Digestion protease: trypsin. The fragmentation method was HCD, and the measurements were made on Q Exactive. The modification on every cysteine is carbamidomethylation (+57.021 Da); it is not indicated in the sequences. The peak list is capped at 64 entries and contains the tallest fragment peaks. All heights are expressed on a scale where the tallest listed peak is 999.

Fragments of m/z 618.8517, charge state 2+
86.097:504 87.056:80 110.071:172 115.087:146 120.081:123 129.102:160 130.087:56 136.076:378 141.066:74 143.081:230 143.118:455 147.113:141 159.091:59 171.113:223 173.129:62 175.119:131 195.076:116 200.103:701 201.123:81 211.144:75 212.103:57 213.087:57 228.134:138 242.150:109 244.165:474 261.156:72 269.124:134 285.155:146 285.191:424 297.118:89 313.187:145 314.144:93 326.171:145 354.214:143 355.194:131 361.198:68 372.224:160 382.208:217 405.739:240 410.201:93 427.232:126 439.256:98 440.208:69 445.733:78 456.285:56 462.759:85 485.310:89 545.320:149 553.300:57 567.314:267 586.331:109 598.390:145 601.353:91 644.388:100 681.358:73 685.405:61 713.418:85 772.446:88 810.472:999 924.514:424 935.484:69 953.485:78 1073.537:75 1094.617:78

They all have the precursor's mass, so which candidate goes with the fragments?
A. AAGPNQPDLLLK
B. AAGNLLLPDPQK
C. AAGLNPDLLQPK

Choose C, AAGLNPDLLQPK. b and y ions matched: 4 for A, 9 for B and 15 for C.

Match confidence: 0.99
Marked peaks:
ion	m/z
y1	147.113
y2	244.165
y3	372.224
y4	485.310
y5	598.390
y6	713.418
y7	810.472
y7²⁺	405.739
y8	924.514
y8²⁺	462.759
y10	1094.617
b2	143.081
b3	200.103
b4	313.187
b5	427.232
y1-H2O	129.102
y1-NH3	130.087
y3-H2O	354.214
y3-NH3	355.194
b5-NH3	410.201
a2	115.087
a4	285.191
internal GL-CO	143.118
internal GL	171.113
internal NP	212.103
internal PD	213.087
internal LN	228.134
internal LQ	242.150
internal GLN	285.155
internal PDL	326.171
internal GLNP	382.208
internal PDLL	439.256
internal PDLLQ	567.314
imm L/I	86.097
imm N	87.056